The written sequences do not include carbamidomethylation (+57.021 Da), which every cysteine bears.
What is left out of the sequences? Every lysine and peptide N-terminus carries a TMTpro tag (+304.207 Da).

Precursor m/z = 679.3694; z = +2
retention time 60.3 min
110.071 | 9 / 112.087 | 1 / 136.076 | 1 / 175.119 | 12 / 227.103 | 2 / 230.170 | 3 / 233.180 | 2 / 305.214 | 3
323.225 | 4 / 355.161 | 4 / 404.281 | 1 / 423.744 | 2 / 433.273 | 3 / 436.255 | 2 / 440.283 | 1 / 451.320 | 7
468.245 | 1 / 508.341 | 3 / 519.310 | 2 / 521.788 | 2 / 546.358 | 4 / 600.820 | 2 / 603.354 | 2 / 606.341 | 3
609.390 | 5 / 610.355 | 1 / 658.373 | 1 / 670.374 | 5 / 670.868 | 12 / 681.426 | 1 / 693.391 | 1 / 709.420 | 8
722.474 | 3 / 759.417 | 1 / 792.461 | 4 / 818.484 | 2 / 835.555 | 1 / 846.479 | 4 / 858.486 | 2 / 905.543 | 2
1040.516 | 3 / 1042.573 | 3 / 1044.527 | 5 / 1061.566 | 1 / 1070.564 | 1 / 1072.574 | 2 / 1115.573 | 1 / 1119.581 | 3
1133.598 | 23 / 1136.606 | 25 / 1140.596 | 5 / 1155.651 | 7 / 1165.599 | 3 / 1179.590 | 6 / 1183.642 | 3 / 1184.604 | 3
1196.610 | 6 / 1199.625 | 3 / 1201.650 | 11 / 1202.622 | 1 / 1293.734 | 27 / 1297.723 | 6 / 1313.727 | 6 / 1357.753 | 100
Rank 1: MVGTVIM[Oxidation]MR (prob. 50%); else MVGTVIMM[Oxidation]R (prob. 35%)
These differ only in where the modification sits.
Precursor neutral mass: 1356.724 Da
Explained peaks, taking the likeliest candidate:
110.071 | 9 <?> / 112.087 | 1 <imm(R-NH3)> / 136.076 | 1 <?> / 175.119 | 12 <y1> / 227.103 | 2 <?> / 230.170 | 3 <?> / 233.180 | 2 <?> / 305.214 | 3 <intact tag>
323.225 | 4 <?> / 355.161 | 4 <?> / 404.281 | 1 <?> / 423.744 | 2 <?> / 433.273 | 3 <?> / 436.255 | 2 <b1> / 440.283 | 1 <?> / 451.320 | 7 <?>
468.245 | 1 <?> / 508.341 | 3 <?> / 519.310 | 2 <?> / 521.788 | 2 <?> / 546.358 | 4 <?> / 600.820 | 2 <?> / 603.354 | 2 <?> / 606.341 | 3 <?>
609.390 | 5 <?> / 610.355 | 1 <?> / 658.373 | 1 <?> / 670.374 | 5 <?> / 670.868 | 12 <?> / 681.426 | 1 <?> / 693.391 | 1 <b4> / 709.420 | 8 <?>
722.474 | 3 <?> / 759.417 | 1 <y7-CH4SO> / 792.461 | 4 <b5> / 818.484 | 2 <?> / 835.555 | 1 <?> / 846.479 | 4 <?> / 858.486 | 2 <y8-CH4SO> / 905.543 | 2 <b6>
1040.516 | 3 <?> / 1042.573 | 3 <?> / 1044.527 | 5 <?> / 1061.566 | 1 <?> / 1070.564 | 1 <?> / 1072.574 | 2 <?> / 1115.573 | 1 <?> / 1119.581 | 3 <?>
1133.598 | 23 <?> / 1136.606 | 25 <?> / 1140.596 | 5 <?> / 1155.651 | 7 <?> / 1165.599 | 3 <b8-H2O> / 1179.590 | 6 <?> / 1183.642 | 3 <?> / 1184.604 | 3 <?>
1196.610 | 6 <?> / 1199.625 | 3 <?> / 1201.650 | 11 <?> / 1202.622 | 1 <?> / 1293.734 | 27 <?> / 1297.723 | 6 <?> / 1313.727 | 6 <?> / 1357.753 | 100 <?>

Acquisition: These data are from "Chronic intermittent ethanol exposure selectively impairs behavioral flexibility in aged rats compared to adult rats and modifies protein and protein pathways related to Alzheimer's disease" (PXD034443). Sample origin: Rattus norvegicus. The sample: material: hippocampus; time: aged (70 weeks old at start); tmt mix: ethanol gavage and water gavage rats; fraction: 14. The protease here was trypsin. Tandem mass spectra were obtained on Q Exactive HF.